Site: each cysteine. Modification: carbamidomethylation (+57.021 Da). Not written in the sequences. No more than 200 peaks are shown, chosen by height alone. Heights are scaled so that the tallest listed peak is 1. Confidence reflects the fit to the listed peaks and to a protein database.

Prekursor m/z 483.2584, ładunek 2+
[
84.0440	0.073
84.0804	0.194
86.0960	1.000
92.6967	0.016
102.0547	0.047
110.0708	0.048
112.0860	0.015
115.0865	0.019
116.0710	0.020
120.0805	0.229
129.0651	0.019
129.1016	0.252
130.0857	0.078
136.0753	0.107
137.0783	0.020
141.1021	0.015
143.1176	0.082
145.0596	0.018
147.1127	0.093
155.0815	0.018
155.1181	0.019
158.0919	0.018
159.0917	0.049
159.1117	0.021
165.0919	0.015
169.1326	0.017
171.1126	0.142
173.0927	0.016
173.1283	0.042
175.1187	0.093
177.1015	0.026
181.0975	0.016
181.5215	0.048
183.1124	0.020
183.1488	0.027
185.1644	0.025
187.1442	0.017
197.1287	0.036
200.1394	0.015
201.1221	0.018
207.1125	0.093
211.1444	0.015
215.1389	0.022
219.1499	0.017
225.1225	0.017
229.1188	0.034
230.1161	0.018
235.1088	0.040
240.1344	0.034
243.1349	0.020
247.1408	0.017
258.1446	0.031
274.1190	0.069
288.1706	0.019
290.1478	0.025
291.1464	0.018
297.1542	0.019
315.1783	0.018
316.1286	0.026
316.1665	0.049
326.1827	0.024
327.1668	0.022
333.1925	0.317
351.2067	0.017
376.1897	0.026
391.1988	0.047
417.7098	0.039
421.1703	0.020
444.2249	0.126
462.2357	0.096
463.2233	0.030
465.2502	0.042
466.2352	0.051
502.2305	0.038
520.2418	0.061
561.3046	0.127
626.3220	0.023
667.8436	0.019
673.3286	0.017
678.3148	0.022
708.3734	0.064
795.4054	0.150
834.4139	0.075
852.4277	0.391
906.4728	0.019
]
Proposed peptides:
1. IGSFVEWK	99%
Mods: none
Explained intensity: 74%
Bond coverage: 7 of 7
From protein: Peroxygenase 5 (KIW84_061258, A0A9D5A3Y6)
Location: 159-166
Taxon: Pisum sativum
Neutral mass: 964.502 Da
Peak annotations:
m/z 147.11: y1 +K
m/z 333.19: y2 +W
m/z 462.24: y3 +E
m/z 561.30: y4 +V
m/z 708.37: y5 +F
m/z 795.41: y6 +S
m/z 852.43: y7 +G
m/z 171.11: b2 +IG
m/z 258.14: b3 +S
m/z 129.10: y1-H2O
m/z 130.09: y1-NH3
m/z 316.17: y2-NH3
m/z 444.22: y3-H2O
m/z 834.41: y7-H2O
m/z 417.71: y7-H2O²⁺
m/z 240.13: b3-H2O
m/z 143.12: a2
m/z 145.06: int. GS
m/z 201.12: int. VE-CO
m/z 207.11: int. SF-CO
m/z 229.12: int. VE
m/z 235.11: int. SF
m/z 316.13: int. EW
m/z 376.19: int. FVE
m/z 391.20: int. GSFV
m/z 463.22: int. SFVE
m/z 84.04: immonium E-H2O
m/z 84.08: immonium K-NH3
m/z 86.10: immonium L/I
m/z 102.05: immonium E
m/z 120.08: immonium F
m/z 159.09: immonium W

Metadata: The material is from Lathyrus oleraceus. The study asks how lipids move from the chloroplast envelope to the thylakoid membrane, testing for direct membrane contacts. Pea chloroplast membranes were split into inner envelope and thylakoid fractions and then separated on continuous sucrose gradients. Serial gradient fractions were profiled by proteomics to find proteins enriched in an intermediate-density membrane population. Recorded for this sample: material: chloroplast membrane fraction; extract: sucrose gradient membrane fraction, in-gel tryptic digest. Proteins were proteolysed with trypsin. Spectra were acquired on Orbitrap Eclipse.